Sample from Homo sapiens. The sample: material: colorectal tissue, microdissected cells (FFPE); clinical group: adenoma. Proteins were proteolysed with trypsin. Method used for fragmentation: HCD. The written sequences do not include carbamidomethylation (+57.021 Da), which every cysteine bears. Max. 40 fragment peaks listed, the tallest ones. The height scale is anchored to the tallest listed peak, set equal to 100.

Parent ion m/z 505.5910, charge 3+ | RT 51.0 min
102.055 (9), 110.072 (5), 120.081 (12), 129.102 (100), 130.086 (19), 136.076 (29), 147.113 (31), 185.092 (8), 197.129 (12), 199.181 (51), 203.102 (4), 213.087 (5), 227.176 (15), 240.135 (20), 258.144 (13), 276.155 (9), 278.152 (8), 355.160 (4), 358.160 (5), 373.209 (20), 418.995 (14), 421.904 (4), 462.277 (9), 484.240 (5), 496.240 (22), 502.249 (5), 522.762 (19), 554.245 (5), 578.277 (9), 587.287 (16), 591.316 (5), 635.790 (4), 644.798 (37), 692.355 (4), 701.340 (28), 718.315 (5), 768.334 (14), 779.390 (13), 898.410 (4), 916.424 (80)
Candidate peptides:
1. ILN(deam)EKPTTDEPEK (99%)
Mods: deamidation on N3
Molecular formula: C65H107N15O26
Explained intensity: 73%
Backbone bonds with an ion: 10 of 12
Species: Homo sapiens
Neutral mass: 1513.751 Da
Residues whose order the peaks leave open: P6-T7, T8-D9
Peaks accounted for: 102.055: immonium E, 129.102: y1-H2O, 130.086: y1-NH3, 147.113: y1, 185.092: int(TT-H2O), 199.181: a2, 203.102: int(TT), 227.176: b2, 258.144: y2-H2O, 276.155: y2, 358.160: int(LN(deam)E), 373.209: y3, 484.240: y4-H2O, 502.249: y4, 522.762: y9²⁺, 578.277: y10-H2O²⁺, 587.287: y10²⁺, 635.790: y11-H2O²⁺, 644.798: y11²⁺, 701.340: y12²⁺, 718.315: y6, 898.410: y8-H2O, 916.424: y8